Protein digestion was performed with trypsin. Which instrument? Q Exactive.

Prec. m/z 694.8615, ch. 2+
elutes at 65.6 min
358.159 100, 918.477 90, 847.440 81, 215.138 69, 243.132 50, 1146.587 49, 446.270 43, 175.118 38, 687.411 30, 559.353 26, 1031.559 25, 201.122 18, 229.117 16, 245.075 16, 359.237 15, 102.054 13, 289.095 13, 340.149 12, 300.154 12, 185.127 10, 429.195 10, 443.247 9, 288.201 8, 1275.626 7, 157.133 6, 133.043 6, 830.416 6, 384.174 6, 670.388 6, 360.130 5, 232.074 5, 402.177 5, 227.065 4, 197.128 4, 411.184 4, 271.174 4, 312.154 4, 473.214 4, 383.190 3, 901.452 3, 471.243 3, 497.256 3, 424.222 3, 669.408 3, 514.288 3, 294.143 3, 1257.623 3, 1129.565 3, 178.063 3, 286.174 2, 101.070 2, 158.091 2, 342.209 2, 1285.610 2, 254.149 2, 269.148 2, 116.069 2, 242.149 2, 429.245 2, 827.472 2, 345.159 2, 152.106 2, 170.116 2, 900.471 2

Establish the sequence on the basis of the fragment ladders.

The neutral mass of the precursor (m/z 694.8615, 2+) is 1387.708 Da.

y ladder from the C-terminus, baseline water + proton = 19.018:
y1 175.118: +156.100 = R
y2 288.201: +113.083 = L/I
y3 359.237: +71.036 = A
y4 446.270: +87.033 = S
y5 559.353: +113.083 = L/I
y6 687.411: +128.058 = Q
y7 847.440: +160.029 = C(+57.02)
y8 918.477: +71.037 = A
y9 1031.559: +113.082 = L/I
y10 1146.587: +115.028 = D
y11 1275.626: +129.039 = E
From the last y ion up to MH+: 113.09 = L/I

The b-ion series, read from the N-terminus, with a start of 1.007 (one proton):
b2 243.132: +242.125 = maybe E + L/I, or K + N; order not shown
b3 358.159: +115.027 = D
b4 471.243: +113.084 = L/I

LEDLAC(cam)QISAIR, calculated mass 1387.713 Da, is the peptide that was matched. Caveat: nothing in these steps tells L from I.

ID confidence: confident, 99%
Matched peaks:
358.159  b3
918.477  y8
847.440  y7
215.138  a2
243.132  b2
1146.587  y10
446.270  y4
175.118  y1
687.411  y6
559.353  y5
1031.559  y9
201.122  IS internal
229.117  DL internal
245.075  ED internal
359.237  y3
102.054  immonium E
289.095  C(cam)Q internal
340.149  b3-H2O
300.154  DLA internal
185.127  LA internal
429.195  EDLA internal
443.247  a4
288.201  y2
1275.626  y11
157.133  LA-CO internal
133.043  immonium C(cam)
830.416  y7-NH3
670.388  y6-NH3
360.130  AC(cam)Q internal
232.074  AC(cam) internal
402.177  C(cam)QI internal
227.065  ED-H2O internal
271.174  y2-NH3
473.214  LAC(cam)Q internal
901.452  y8-NH3
471.243  b4
424.222  y7²⁺
1257.623  y11-H2O
1129.565  y10-NH3
101.070  immonium Q
158.091  y1-NH3
342.209  y3-NH3
242.149  QI internal
429.245  y4-NH3
345.159  LAC(cam) internal
900.471  y8-H2O